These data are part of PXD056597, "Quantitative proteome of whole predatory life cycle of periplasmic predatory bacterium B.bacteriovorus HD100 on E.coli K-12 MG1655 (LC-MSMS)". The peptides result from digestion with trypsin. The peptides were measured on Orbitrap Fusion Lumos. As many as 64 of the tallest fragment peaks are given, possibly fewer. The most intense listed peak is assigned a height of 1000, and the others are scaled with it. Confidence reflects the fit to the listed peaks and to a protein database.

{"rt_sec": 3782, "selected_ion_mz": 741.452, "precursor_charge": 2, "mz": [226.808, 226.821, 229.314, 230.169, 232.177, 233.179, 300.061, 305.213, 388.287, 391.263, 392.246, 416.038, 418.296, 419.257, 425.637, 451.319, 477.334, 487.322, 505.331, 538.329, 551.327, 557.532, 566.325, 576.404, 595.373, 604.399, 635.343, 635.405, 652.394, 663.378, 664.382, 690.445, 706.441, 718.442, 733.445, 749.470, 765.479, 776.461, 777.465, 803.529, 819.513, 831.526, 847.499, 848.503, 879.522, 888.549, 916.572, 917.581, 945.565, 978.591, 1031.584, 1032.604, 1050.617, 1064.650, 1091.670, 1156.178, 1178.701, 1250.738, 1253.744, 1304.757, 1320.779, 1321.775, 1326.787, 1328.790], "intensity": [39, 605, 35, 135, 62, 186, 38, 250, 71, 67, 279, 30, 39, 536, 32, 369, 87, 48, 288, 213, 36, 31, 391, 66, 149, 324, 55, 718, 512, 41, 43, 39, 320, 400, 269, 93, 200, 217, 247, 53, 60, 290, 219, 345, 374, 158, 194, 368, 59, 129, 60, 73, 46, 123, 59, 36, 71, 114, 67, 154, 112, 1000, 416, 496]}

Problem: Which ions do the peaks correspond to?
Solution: 451.319 is y1 +K[TMTpro]; 635.405 is y3 +PS; 706.441 is y4 +A; 916.572 is y6 +PI; 419.257 is b1 +[TMTpro]-N; 566.325 is b2 +F; 663.378 is b3 +P; 776.461 is b4 +I; 847.499 is b5 +A; 1031.584 is b7 +PS; 391.263 is a1; 538.329 is a2; 305.213 is tag ion

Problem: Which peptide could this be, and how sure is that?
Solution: [TMTpro]-NFPIAPSK[TMTpro]
Assignment confidence: confident
Close rivals: none